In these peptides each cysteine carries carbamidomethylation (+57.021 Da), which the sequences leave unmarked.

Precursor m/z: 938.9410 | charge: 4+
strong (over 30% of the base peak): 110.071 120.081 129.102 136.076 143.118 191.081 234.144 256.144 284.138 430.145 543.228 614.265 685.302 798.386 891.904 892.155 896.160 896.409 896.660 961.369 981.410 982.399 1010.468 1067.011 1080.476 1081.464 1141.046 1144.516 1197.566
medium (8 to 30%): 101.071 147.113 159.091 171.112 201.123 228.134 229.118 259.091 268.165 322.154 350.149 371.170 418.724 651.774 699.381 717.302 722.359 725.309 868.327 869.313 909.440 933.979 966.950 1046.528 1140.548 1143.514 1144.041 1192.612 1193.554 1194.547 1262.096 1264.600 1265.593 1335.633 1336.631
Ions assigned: 896.660 (y31++++ iso2); 896.409 (y31++++ iso1); 1010.468 (y18++); 120.081 (F immonium); 110.071 (H immonium); 1067.011 (y19++); 896.160 (y31++++); 136.076 (Y immonium); 1141.046 (y20++ iso1); 1197.566 (y21++); 143.118 (a2); 1140.548 (y20++); 1194.547 (y31+++); 722.359 (y13++); 371.170 (int PWS); 101.071 (Q immonium); 159.091 (W immonium); 418.724 (y6++); 966.950 (y17++); 171.112 (b2); 268.165 (b3); 699.381 (y5); 228.134 (int AGV); 909.440 (y16++); 717.302 (int PWSCSV)
Shortlist:
1. GLPWSCSVEDVQNFLSDCTIHDGAAGVHFIYTR isolated at M+1 (highly likely)
PTMs: only the fixed ones
Molecular formula: C165H243N45O52S2
Theoretical neutral mass: 3750.7195 Da
Explained intensity: 42%
Backbone bonds with an ion: 11 of 32
Source protein: Heterogeneous nuclear ribonucleoprotein F (HNRNPF, P52597)
Neutral mass: 3751.735 Da (M+1 peak)
Residues whose order the peaks leave open: G1-L2, W4-Q12, C18-I20, H21-V27, F29-R33

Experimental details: Taxon: Homo sapiens. Proteins were cut into peptides with trypsin. Dissociation method: HCD.